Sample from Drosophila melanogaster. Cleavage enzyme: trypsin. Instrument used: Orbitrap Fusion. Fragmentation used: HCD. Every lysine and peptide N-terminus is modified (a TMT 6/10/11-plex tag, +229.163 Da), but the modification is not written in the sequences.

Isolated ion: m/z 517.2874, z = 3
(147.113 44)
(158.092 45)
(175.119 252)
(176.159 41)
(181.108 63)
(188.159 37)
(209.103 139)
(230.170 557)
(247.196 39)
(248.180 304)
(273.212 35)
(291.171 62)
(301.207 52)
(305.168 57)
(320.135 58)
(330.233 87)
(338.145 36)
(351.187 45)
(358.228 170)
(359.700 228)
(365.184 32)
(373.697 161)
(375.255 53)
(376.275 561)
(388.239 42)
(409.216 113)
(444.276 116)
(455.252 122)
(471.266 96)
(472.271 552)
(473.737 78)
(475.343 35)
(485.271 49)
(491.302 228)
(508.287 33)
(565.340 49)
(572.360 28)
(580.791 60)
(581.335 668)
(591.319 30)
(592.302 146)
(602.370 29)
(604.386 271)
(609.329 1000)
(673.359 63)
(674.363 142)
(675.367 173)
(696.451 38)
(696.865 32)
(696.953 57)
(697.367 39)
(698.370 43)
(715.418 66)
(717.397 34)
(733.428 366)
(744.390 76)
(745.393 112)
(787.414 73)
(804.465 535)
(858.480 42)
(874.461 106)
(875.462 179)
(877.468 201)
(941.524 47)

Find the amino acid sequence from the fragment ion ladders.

The precursor at m/z 517.2874, charge 3+, has a neutral mass of 1548.840 Da.

y series (read from the C-terminus; start 19.018, water plus a proton):
y1 376.275: +357.257 = K(+229.16)
y2 491.302: +115.027 = D
y3 604.386: +113.084 = L/I
y4 733.428: +129.042 = E
y5 804.465: +71.037 = A
y6 941.524: +137.059 = H
MH+ - last y ion: 608.32 = a stretch that the mass alone does not identify

b series (read from the N-terminus; start 1.007, a proton):
b1 301.207: +300.200 = A with the terminal +229.16
b2 358.228: +57.021 = G
b3 472.271: +114.043 = N
b4 609.329: +137.058 = H

The matching peptide is AGNHHAELDK; 1548.841 Da is its calculated mass. The ladders do not distinguish L from I.

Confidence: confident
Identified fragments:
* 609.329 = b4+
* 581.335 = a4+
* 376.275 = y1+
* 230.170 = tag ion
* 472.271 = b3+
* 804.465 = y5+
* 733.428 = y4+
* 604.386 = y3+
* 491.302 = y2+
* 358.228 = b2+
* 373.697 = b5++
* 592.302 = b4-NH3+
* 209.103 = int. HA
* 444.276 = a3+
* 409.216 = b6++
* 471.266 = y6++
* 330.233 = a2+
* 473.737 = b7++
* 715.418 = y4-H2O+
* 181.108 = int. HA-CO
* 320.135 = int. HAE-H2O
* 305.168 = b4++
* 301.207 = b1+
* 941.524 = y6+
* 338.145 = int. HAE
* 273.212 = a1+
* 365.184 = b5-NH3++
* 591.319 = b4-H2O+